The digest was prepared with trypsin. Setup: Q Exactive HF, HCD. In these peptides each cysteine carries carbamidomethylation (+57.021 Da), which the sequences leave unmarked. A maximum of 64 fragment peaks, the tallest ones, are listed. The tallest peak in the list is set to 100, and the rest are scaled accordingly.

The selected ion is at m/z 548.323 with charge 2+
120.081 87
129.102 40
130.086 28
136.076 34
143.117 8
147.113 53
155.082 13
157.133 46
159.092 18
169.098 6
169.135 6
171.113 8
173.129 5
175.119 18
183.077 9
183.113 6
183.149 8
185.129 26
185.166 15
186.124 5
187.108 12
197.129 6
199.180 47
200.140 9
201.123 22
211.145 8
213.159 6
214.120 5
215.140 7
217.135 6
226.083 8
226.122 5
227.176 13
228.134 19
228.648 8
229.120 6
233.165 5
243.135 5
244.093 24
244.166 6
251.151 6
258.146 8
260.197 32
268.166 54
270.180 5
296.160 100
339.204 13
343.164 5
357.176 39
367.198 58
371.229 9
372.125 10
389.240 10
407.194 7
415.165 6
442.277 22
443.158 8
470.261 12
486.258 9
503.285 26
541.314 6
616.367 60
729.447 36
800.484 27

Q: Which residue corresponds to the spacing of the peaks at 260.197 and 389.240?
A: The difference is 129.043, which corresponds to glutamate (E), residue mass 129.043.

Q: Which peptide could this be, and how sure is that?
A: [-17.0265]-QAIALLNEIK
Probability correct: 0.99

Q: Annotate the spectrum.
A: 129.102 (y1-H2O), 130.086 (y1-NH3), 147.113 (y1), 155.082 (a2), 157.133 (internal-AI-CO), 183.077 (b2), 185.129 (internal-AI), 199.180 (internal-LL-CO), 200.140 (internal-LN-CO), 215.140 (internal-EI-CO), 226.083 (internal-NE-H2O), 227.176 (internal-LL), 228.134 (internal-LN), 243.135 (internal-EI), 244.093 (internal-NE), 260.197 (y2), 268.166 (a3), 296.160 (b3), 339.204 (a4), 357.176 (internal-LNE), 367.198 (b4), 371.229 (y3-H2O), 389.240 (y3), 470.261 (internal-LLNE), 486.258 (y4-NH3), 503.285 (y4), 616.367 (y5), 729.447 (y6), 800.484 (y7)

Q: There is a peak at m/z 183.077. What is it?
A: m/z 183.077 represents b2, namely the first 2 residues (QA), charge 1+.

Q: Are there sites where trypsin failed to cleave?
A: None.

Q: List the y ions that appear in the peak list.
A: y1, y2, y3, y4, y5, y6 and y7.